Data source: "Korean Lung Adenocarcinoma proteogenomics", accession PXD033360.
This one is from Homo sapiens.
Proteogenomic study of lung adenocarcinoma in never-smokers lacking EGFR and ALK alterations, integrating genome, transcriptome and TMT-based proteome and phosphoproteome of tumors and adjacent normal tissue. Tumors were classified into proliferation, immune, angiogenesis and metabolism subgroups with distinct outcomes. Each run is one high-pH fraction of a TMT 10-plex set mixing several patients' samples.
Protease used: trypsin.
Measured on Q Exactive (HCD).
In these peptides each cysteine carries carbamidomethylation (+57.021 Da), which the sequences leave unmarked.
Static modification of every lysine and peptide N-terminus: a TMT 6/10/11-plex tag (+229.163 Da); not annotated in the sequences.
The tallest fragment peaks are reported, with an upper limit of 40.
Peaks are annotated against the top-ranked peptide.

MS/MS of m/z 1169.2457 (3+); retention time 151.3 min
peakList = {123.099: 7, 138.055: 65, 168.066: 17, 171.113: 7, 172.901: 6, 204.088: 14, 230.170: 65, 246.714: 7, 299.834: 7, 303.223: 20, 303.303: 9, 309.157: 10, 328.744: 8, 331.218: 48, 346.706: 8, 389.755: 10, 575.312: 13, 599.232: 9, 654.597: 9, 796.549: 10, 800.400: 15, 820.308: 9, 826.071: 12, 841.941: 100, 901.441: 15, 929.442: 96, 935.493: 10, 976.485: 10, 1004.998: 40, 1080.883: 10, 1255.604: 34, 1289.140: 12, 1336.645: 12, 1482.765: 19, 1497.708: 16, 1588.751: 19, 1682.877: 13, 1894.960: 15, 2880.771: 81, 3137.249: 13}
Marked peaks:
  346.706 y3^2+
  935.493 y5
  575.312 y7^2+
  1482.765 y10
  1682.877 y12
  841.941 y12^2+
  1894.960 y14
  976.485 y15^2+
  1004.998 y16^2+
  1289.140 y21^2+
  331.218 b1
  800.400 b5
  929.442 b6
  1255.604 b9
  1497.708 b11
  303.223 a1
  901.441 a6
  171.113 internal LG
  599.232 internal PEENE
  230.170 intact tag
First choice: TPEENEPTQLEGGPDSLGFETLENCRK (confidence 0.90)
Calculated mass: 3504.7084 Da
Share of listed intensity explained: 63%
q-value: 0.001
Organism: Homo sapiens
Neutral mass: 3504.715 Da
Stretches of unproven order: P2-N5, P7-Q9, L10-E11, P14-D15, S16-L17, G18-E20, T21-L22, E23-N24, C25-K27